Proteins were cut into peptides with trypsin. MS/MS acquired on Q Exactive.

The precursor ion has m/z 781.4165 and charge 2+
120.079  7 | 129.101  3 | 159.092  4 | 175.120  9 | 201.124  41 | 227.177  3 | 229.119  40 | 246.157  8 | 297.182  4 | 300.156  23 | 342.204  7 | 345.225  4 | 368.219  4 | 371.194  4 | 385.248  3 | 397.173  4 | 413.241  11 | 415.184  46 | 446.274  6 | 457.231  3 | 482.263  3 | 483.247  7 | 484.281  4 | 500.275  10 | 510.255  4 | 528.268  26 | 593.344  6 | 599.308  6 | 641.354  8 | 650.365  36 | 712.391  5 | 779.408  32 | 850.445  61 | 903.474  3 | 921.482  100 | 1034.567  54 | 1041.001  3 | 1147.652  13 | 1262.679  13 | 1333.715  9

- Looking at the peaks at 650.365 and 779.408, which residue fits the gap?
  The difference is 129.043, which corresponds to glutamate (E), residue mass 129.043.

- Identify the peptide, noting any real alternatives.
  DIADLLAAEGFTVAR
How sure: confident, 99%
Not ruled out: none close

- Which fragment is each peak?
  y(1): 175.120
y(2): 246.157
y(3): 345.225
y(4): 446.274
y(5): 593.344
y(6): 650.365
y(7): 779.408
y(8): 850.445
y(9): 921.482
y(10): 1034.567
y(11): 1147.652
y(12): 1262.679
y(13): 1333.715
b(2): 229.119
b(3): 300.156
b(4): 415.184
b(5): 528.268
b(6): 641.354
b(7): 712.391
y(9)-H2O: 903.474
b(4)-H2O: 397.173
b(5)-H2O: 510.255
a(2): 201.124
a(5): 500.275
internal LL: 227.177
internal DLL: 342.204
internal IADL: 413.241
Imm-F: 120.079